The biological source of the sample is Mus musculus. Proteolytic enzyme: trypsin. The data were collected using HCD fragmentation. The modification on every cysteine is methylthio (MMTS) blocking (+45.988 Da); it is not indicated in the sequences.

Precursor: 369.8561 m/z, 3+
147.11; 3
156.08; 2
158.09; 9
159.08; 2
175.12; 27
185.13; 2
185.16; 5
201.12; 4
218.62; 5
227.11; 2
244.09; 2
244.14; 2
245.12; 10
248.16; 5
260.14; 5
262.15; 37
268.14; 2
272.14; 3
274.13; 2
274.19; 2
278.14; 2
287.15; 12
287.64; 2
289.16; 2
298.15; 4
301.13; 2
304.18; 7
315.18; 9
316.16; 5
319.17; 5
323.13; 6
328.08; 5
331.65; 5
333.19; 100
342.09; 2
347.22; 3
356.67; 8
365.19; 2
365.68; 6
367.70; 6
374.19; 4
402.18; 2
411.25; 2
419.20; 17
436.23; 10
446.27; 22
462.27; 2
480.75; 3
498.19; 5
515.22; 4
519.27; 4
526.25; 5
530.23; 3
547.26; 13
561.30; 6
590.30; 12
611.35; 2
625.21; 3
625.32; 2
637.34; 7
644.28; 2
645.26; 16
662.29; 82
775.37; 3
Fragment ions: y1 +R (175.12), y2 +S (262.15), y3 +A (333.19), y4 +L (446.27), y5 +D (561.30), y8^2+ +RDQ (480.75), b2 +FR (304.18), b3 +D (419.20), b4 +Q (547.26), b4^2+ (274.13), b5 +D (662.29), b5^2+ (331.65), b6 +L (775.37), y1-17 (158.09), y2-18 (244.14), y2-17 (245.12), y3-18 (315.18), y3-17 (316.16), b2-17 (287.15), b3-17 (402.18), b4-17 (530.23), b5-18 (644.28), b5-17 (645.26), b5-17^2+ (323.13), a4 (519.27), internal-AS (159.08), internal-LA (185.13), internal-DQ (244.09), internal-RD (272.14), internal-RDQD (515.22)
Possible peptides:
  FRDQDLASR [confident, 99%]
Modifications: none
Molecular formula: C46H74N16O16
Theoretical neutral mass: 1106.5469 Da
Matched intensity: 75%
Backbone bonds with an ion: 8 of 8
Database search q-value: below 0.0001
From protein: Putative RNA-binding protein Luc7-like 2 (Luc7l2, Q7TNC4)
Protein positions: 340-348
Precursor neutral mass: 1106.546 Da
Residues whose order the peaks leave open: none